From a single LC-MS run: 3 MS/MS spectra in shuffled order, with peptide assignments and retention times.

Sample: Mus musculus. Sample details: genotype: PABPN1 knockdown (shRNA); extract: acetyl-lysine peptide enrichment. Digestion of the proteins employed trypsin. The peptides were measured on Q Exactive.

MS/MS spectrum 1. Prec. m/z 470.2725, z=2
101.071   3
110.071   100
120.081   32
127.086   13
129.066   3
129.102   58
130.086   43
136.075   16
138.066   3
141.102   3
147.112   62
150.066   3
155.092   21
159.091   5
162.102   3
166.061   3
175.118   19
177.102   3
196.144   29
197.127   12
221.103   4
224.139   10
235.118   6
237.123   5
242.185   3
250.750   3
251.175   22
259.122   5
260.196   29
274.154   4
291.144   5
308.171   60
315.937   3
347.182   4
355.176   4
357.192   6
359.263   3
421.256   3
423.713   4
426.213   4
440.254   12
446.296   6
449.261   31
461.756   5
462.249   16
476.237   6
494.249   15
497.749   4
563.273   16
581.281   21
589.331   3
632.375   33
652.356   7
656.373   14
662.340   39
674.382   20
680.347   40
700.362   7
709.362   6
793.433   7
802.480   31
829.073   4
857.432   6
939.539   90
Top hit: HK[+42.0106]WSVLK
Certainty: very strong, 99%
Ions assigned:
110.071 → immonium H
939.539 → precursor
147.112 → y1
308.171 → b2
129.102 → y1-H2O
130.086 → y1-NH3
680.347 → b5
662.340 → b5-H2O
632.375 → y5
802.480 → y6
260.196 → y2
581.281 → b4
563.273 → b4-H2O
494.249 → b3
793.433 → b6
652.356 → a5
476.237 → b3-H2O
446.296 → y4
357.192 → int. K[+42.0106]W
461.756 → precursor-NH3++
159.091 → immonium W
291.144 → b4++
242.185 → y2-H2O
359.263 → y3
Retention time: 52.4 min

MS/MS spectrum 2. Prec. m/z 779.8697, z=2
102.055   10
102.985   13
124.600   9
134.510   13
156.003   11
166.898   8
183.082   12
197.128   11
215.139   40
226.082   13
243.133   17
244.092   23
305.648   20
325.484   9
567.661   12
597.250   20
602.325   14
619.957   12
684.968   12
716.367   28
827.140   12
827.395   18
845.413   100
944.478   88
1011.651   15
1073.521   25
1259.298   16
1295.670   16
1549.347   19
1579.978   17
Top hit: ELENEVENEQK[+42.0106]R
Certainty: very strong, 99%
Ions assigned:
845.413 → y6
944.478 → y7
215.139 → a2
716.367 → y5
1073.521 → y8
244.092 → int. EN
597.250 → b5-H2O
827.395 → y6-H2O
243.133 → b2
602.325 → y4
226.082 → int. EN-H2O
102.055 → a1
Retention time: 33.4 min

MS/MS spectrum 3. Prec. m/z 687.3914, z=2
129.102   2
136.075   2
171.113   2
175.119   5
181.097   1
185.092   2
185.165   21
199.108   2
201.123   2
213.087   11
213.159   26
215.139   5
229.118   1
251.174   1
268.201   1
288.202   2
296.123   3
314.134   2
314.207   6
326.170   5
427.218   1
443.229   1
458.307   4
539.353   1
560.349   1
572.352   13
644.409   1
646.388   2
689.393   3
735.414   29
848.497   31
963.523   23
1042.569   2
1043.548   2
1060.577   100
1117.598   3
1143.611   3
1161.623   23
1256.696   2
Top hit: VLTPDLYNK[+42.0106]LR
Certainty: very strong, 99%
Ions assigned:
1060.577 → y8
848.497 → y6
735.414 → y5
213.159 → b2
1161.623 → y9
963.523 → y7
185.165 → a2
572.352 → y4
213.087 → int. PD
314.207 → b3
326.170 → int. PDL
175.119 → y1
215.139 → int. LT
458.307 → y3
1143.611 → y9-H2O
296.123 → int. TPD-H2O
314.134 → int. TPD
288.202 → y2
185.092 → int. PD-CO
171.113 → int. TP-CO
1042.569 → y8-H2O
136.075 → immonium Y
1043.548 → y8-NH3
1256.696 → y10-H2O
201.123 → int. DL-CO
199.108 → int. TP
427.218 → int. LTPD
229.118 → int. DL
181.097 → int. TP-H2O
Retention time: 56.7 min